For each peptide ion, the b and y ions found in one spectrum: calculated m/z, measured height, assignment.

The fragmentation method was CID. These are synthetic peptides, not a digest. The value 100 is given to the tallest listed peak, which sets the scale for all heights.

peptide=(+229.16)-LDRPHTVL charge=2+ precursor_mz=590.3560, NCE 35
231.17	2	y2
235.14	12	y4^2
343.25	10	b1
424.75	21	b5^2
458.28	100	b2
469.28	3	y4
475.27	41	b6^2
524.81	72	b7^2
566.33	16	y5
614.38	23	b3
711.44	1	b4
722.43	52	y6
837.46	16	y7
848.49	6	b5
949.54	2	b6

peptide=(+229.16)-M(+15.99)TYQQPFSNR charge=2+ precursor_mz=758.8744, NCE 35
289.16	7	y2
374.69	5	y6^2
376.19	9	y3
377.21	26	b1
478.25	12	b2
520.25	5	y8^2
523.26	12	y4
570.78	2	y9^2
620.32	98	y5
641.32	21	b3
748.37	21	y6
769.38	19	b4
876.43	26	y7
897.43	100	b5
1039.50	51	y8
1140.54	84	y9
1141.55	44	b7
1228.59	9	b8
1342.63	19	b9

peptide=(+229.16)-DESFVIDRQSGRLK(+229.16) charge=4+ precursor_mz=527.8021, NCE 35
345.20	5	b1
351.74	2	y4^2
358.56	84	y7^3
376.28	14	y1
395.26	2	y5^2
396.91	2	y8^3
434.60	1	y9^3
459.29	10	y6^2
467.62	3	y10^3
474.24	9	b2
489.36	14	y2
516.65	6	y11^3
537.34	7	y7^2
540.62	15	b12^3
545.66	21	y12^3
561.27	12	b3
578.31	9	b13^3
588.67	20	y13^3
594.85	1	y8^2
596.31	5	b8^2
645.46	22	y3
651.40	100	y9^2
660.34	5	b9^2
703.86	2	b10^2
708.34	24	b4
732.37	3	b11^2
789.51	2	y5
807.41	15	b5
810.42	2	b12^2
920.49	2	b6
1035.52	13	b7

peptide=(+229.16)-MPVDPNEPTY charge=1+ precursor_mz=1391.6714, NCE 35
458.26	1	b2
557.33	6	b3
672.36	100	b4
720.32	7	y6
835.35	3	y7
883.45	4	b6
1012.50	35	b7
1031.47	23	y9
1210.60	6	b9

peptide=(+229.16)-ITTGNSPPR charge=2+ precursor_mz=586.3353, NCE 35
175.12	7	y1
228.63	1	y4^2
272.17	3	y2
314.16	1	y6^2
343.25	34	b1
369.22	24	y3
444.30	14	b2
456.26	13	y4
545.35	17	b3
570.30	9	y5
602.37	8	b4
627.32	14	y6
716.41	35	b5
728.37	23	y7
803.45	79	b6
829.42	100	y8
900.50	2	b7
997.55	11	b8

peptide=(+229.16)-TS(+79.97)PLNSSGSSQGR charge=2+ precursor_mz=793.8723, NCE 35
331.22	3	b1
383.18	2	y8^2
447.23	2	y4
498.22	13	b2
534.26	2	y5
591.28	3	y6
628.77	1	y12^2
678.32	6	y7
708.35	6	b4
765.35	14	y8
822.40	9	b5
879.39	7	y9
1053.48	2	b8
1089.53	100	y11
1140.51	1	b9
1412.63	1	b12

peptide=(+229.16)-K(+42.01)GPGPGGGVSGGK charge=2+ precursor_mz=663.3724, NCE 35
204.13	5	y2
261.16	19	y3
348.19	56	y4
358.19	4	y9^2
383.23	16	b6^2
386.70	3	y10^2
400.28	56	b1
411.74	8	b7^2
440.25	17	b8^2
447.26	11	y5
457.30	44	b2
489.78	7	b9^2
504.28	15	y6
533.30	10	b10^2
554.35	7	b3
561.30	26	y7
590.32	8	b12^2
611.37	60	b4
618.32	15	y8
708.42	3	b5
715.37	28	y9
765.45	29	b6
772.39	11	y10
822.47	26	b7
869.45	32	y11
879.49	52	b8
926.47	72	y12
978.56	100	b9
1065.59	38	b10
1122.61	22	b11
1179.63	22	b12

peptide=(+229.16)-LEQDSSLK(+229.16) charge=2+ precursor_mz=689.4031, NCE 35
343.25	18	b1
376.28	67	y1
472.30	47	b2
489.36	20	y2
518.28	2	y7^2
576.39	13	y3
600.36	21	b3
663.42	100	y4
715.38	83	b4
778.45	18	y5
802.41	8	b5
889.45	24	b6
906.51	27	y6
1002.53	22	b7
1035.55	23	y7

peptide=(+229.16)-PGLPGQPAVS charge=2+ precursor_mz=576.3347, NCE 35
205.12	7	y2
373.21	53	y4
497.33	47	b3
558.29	13	y6
655.34	40	y7
779.46	100	b6
947.55	33	b8

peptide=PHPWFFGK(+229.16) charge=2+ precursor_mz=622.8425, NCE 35
235.12	38	b2
376.28	12	y1
433.30	9	y2
435.21	2	b7^2
505.79	46	y6^2
518.25	3	b4
574.32	6	y7^2
580.37	17	y3
665.32	5	b5
727.43	16	y4
812.39	5	b6
869.41	2	b7
913.51	3	y5
1010.57	100	y6

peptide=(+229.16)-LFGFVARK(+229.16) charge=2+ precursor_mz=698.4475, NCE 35
343.25	55	b1
376.28	100	y1
425.28	1	y5^2
453.79	5	y6^2
490.32	25	b2
510.81	12	b7^2
527.32	11	y7^2
532.38	7	y2
547.34	14	b3
603.41	11	y3
702.48	4	y4
793.48	15	b5
849.55	9	y5
864.52	10	b6
906.57	38	y6
1020.62	43	b7
1053.64	70	y7

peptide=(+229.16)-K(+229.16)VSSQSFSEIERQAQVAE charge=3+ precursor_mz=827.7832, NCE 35
387.27	3	b3^2
494.81	11	b5^2
538.33	14	b6^2
587.43	3	b1
611.86	14	b7^2
655.38	19	b8^2
686.50	3	b2
719.90	36	b9^2
773.53	17	b3
776.44	17	b10^2
801.42	11	y7
840.96	14	b11^2
919.01	6	b12^2
930.46	8	y8
983.04	17	b13^2
1018.56	39	b14^2
1043.55	8	y9
1082.59	100	b15^2
1132.13	44	b16^2
1167.64	11	b17^2
1172.59	3	y10
1259.62	6	y11

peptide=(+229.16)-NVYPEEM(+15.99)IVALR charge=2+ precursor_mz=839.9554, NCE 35
344.21	34	b1
359.24	7	y3
443.28	60	b2
458.31	4	y4
488.76	1	y8^2
571.39	4	y5
606.34	100	b3
618.82	2	y10^2
668.35	2	y11^2
703.40	2	b4
718.43	13	y6
832.44	14	b5
847.47	10	y7
961.48	21	b6
976.51	2	y8
1073.57	64	y9
1108.52	5	b7
1221.60	5	b8
1236.63	40	y10
1320.67	10	b9
1335.70	15	y11
1391.71	4	b10
1504.79	10	b11